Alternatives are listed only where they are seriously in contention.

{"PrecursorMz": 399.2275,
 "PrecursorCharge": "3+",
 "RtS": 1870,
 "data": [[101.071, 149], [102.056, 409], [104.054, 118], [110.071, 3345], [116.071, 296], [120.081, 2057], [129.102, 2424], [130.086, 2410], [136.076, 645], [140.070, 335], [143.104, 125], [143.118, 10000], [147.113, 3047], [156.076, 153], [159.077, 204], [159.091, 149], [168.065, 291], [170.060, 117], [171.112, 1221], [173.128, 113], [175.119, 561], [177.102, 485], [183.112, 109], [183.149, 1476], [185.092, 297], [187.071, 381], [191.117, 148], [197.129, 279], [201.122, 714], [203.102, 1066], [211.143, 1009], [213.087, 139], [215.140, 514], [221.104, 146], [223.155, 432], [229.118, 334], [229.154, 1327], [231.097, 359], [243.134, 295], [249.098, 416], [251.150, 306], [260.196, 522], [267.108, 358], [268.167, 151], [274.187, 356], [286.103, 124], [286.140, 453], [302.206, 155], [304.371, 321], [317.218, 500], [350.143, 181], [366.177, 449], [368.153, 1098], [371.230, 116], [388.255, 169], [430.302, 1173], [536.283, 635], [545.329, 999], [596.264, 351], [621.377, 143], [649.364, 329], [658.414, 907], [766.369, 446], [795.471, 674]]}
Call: GITEHIDLGIK (firm)
Elemental formula: C53H90N14O17
Calculated mass: 1194.6608 Da
Explained intensity: 72%
Bond coverage: 8 of 10
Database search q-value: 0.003
Neutral mass: 1194.661 Da
Peptide ends: one end was not made by the enzyme
Stretches of unproven order: G1-I2, T3-E4
Matched peaks: 143.118 a2, 110.071 Imm-H, 147.113 y1, 129.102 y1-H2O, 130.086 y1-NH3, 171.112 b2, 430.302 y4, 368.153 TEH internal, 203.102 TE-CO internal, 545.329 y5, 658.414 y6, 201.122 ID-CO internal, 795.471 y7, 260.196 y2, 215.140 IT internal, 317.218 y3, 286.140 DLG internal, 366.177 HID internal, 766.369 b7, 223.155 HI-CO internal, 249.098 EH-H2O internal, 102.056 Imm-E, 231.097 TE internal, 267.108 EH internal, 229.118 ID internal, 251.150 HI internal, 197.129 IT-H2O internal, 350.143 TEH-H2O internal, 213.087 TE-H2O internal

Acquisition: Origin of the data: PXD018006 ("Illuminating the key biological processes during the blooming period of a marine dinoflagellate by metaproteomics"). The biological material was derived from Prorocentrum donghaiense. Conditions of this sample: material: cells (field phytoplankton); setting: coastal sea, dinoflagellate bloom area; extract: tryptic peptides, high-pH reversed-phase fraction. The sample was digested using trypsin. Spectra were recorded on Q Exactive HF using HCD fragmentation.